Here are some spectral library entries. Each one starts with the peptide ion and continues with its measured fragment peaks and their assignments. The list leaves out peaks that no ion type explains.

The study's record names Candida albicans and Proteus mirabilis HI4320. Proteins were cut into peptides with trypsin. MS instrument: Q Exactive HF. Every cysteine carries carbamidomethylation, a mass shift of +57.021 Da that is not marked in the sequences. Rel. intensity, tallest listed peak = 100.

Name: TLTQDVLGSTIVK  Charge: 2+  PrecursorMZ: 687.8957
<129.102, 8> y1-H2O
<130.086, 6> y1-NH3
<147.113, 11> y1
<187.144, 100> a2
<197.128, 3> b2-H2O
<212.103, 4> int TQ-H2O
<213.159, 2> int VL
<215.102, 2> int DV
<215.139, 32> b2
<228.171, 2> y2-H2O
<230.113, 16> int TQ
<244.092, 5> int QD
<246.181, 13> y2
<270.181, 3> int VLG
<298.176, 5> b3-H2O
<316.185, 5> b3
<327.130, 2> int TQD-H2O
<328.186, 2> int DVL
<343.161, 4> int QDV
<345.140, 19> int TQD
<359.191, 7> int LGST
<359.265, 5> y3
<385.208, 3> int DVLG
<444.209, 5> int TQDV
<460.311, 7> y4
<541.265, 2> b5-H2O
<547.341, 5> y5
<604.366, 23> y6
<640.335, 2> b6-H2O
<717.450, 23> y7
<816.519, 11> y8
<931.543, 17> y9
<1042.582, 5> y10-NH3
<1059.597, 4> y10
<1160.655, 8> y11
Reliability: confident

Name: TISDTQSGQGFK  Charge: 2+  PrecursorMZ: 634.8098
<120.081, 5> imm(F)
<129.102, 7> y1-H2O
<130.086, 4> y1-NH3
<147.113, 5> y1
<187.144, 100> a2
<203.066, 4> int SD
<215.139, 12> b2
<217.080, 2> int DT
<230.112, 3> int TQ
<304.113, 2> int SDT
<351.202, 7> y3
<479.265, 4> y4
<536.284, 9> y5
<623.320, 10> y6
<852.420, 6> y8
<1054.477, 16> y10
Reliability: confident

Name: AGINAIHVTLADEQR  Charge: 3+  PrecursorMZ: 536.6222
<129.065, 18> b2
<158.093, 48> y1-NH3
<175.119, 100> y1
<299.170, 24> int INA
<303.176, 46> y2
<322.184, 23> int AIH
<356.191, 17> b4
<432.220, 50> y3
<436.231, 19> int NAIH
<547.247, 31> y4
<618.278, 17> y5
<731.365, 20> y6
<832.417, 74> y7
<931.479, 36> y8
<1068.546, 24> y9
Reliability: confident